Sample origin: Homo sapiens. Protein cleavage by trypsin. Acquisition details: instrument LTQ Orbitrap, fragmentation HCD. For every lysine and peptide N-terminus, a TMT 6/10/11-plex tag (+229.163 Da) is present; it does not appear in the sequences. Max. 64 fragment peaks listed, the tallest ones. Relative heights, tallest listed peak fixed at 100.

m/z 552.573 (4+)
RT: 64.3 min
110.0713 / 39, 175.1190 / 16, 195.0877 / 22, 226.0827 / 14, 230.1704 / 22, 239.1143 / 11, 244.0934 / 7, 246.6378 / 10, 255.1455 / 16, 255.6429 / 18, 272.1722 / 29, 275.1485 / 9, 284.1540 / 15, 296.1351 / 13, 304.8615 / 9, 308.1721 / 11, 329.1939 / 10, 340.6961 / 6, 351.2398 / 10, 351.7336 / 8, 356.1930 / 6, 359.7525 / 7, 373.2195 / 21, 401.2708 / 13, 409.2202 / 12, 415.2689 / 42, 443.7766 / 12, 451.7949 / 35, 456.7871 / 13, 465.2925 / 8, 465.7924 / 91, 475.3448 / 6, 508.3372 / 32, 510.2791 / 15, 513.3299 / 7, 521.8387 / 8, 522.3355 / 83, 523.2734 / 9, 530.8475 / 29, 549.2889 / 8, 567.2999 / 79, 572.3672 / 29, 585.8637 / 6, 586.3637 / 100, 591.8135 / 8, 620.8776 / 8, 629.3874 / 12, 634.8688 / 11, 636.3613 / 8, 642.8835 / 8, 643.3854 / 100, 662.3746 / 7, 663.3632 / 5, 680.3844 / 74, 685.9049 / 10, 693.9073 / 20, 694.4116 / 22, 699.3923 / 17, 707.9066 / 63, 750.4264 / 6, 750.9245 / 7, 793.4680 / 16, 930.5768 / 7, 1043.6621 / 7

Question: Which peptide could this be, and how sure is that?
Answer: KNQTLQNEILGHTPR
Match confidence: 99%
Also possible: none

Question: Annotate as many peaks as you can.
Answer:
- 175.1190: y1
- 272.1722: y2
- 373.2195: y3
- 510.2791: y4
- 255.6429: y4²⁺
- 567.2999: y5
- 284.1540: y5²⁺
- 680.3844: y6
- 340.6961: y6²⁺
- 793.4680: y7
- 308.1721: y8³⁺
- 351.2398: b2²⁺
- 415.2689: b3²⁺
- 930.5768: b4
- 465.7924: b4²⁺
- 1043.6621: b5
- 522.3355: b5²⁺
- 586.3637: b6²⁺
- 643.3854: b7²⁺
- 707.9066: b8²⁺
- 255.1455: y2-NH3
- 356.1930: y3-NH3
- 246.6378: y4-H2O²⁺
- 549.2889: y5-H2O
- 275.1485: y5-H2O²⁺
- 662.3746: y6-H2O
- 663.3632: y6-NH3
- 456.7871: b4-H2O²⁺
- 513.3299: b5-H2O²⁺
- 634.8688: b7-NH3²⁺
- 699.3923: b8-NH3²⁺
- 195.0877: internal GH
- 226.0827: internal NE-H2O
- 239.1143: internal HT
- 244.0934: internal NE
- 296.1351: internal GHT
- 409.2202: internal LGHT
- 110.0713: Imm-H
- 230.1704: tag ion

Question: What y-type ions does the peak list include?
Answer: y1, y2, y3, y4, y5, y6, y7 and y8.